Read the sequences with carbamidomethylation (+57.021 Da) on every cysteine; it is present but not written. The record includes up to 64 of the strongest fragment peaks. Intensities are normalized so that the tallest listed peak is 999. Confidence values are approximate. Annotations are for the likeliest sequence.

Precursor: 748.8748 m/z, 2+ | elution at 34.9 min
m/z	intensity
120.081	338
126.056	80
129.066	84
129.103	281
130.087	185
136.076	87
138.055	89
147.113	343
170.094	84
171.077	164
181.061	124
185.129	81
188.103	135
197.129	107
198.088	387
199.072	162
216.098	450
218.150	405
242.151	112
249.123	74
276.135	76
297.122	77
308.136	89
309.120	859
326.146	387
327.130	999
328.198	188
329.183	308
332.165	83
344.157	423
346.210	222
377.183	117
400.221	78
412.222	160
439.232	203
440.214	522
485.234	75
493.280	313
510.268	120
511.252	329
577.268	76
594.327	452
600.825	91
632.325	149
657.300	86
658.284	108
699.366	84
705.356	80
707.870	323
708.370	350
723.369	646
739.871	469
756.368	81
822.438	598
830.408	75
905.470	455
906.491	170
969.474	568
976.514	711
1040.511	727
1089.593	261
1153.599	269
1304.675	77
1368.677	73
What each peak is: y1+ = 147.11; y2+ = 218.15; y3+ = 346.21; y4+ = 493.28; y5+ = 594.33; y6+ = 723.37; y7+ = 822.44; y8+ = 969.47; y9+ = 1040.51; y10+ = 1153.60; y12+ = 1368.68; b2+ = 216.10; b3+ = 344.16; y1-H2O+ = 129.10; y1-NH3+ = 130.09; y3-H2O+ = 328.20; y3-NH3+ = 329.18; y6-H2O+ = 705.36; y8-CH4SO+ = 905.47; y9-CH4SO+ = 976.51; y10-CH4SO+ = 1089.59; y11-H2O++ = 632.33; b2-H2O+ = 198.09; b2-NH3+ = 199.07; b3-H2O+ = 326.15; b3-NH3+ = 327.13; b4-H2O+ = 439.23; b4-NH3+ = 440.21; b5-H2O+ = 510.27; b5-NH3+ = 511.25; b6-H2O+ = 657.30; b6-NH3+ = 658.28; b7-H2O+ = 756.37; a2+ = 188.10; precursor-H2O++ = 739.87; internal-LA = 185.13; internal-QL = 242.15; internal-TF = 249.12; internal-FQ = 276.14; internal-LAM(ox) = 332.17; internal-TFQ = 377.18; internal-SQLA = 400.22; immonium F = 120.08
Suggested sequence: QSQLAM(ox)VETFQAK
Assignment confidence: 99%
PTMs: oxidation on M6
Formula: C64H105N17O22S
Error: +0.6 ppm
Explained intensity: 80%
From protein: N-acetyltransferase domain-containing protein (FUG_LOCUS34986, A0A2H3FF89)
Position in protein: 103-115
Residues whose order the peaks leave open: none

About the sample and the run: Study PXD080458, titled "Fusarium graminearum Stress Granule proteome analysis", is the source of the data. Species: Fusarium graminearum. Stress granule-enriched fraction separated by SDS-PAGE; bands excised and trypsin digested; EASY-nLC-1000 with PepMap C18, 90 min gradient; Q Exactive, positive mode, data-dependent top-10 HCD. Conditions of this sample: extract: stress granule-enriched fraction. Digestion: trypsin. Note that the instrument was Q Exactive.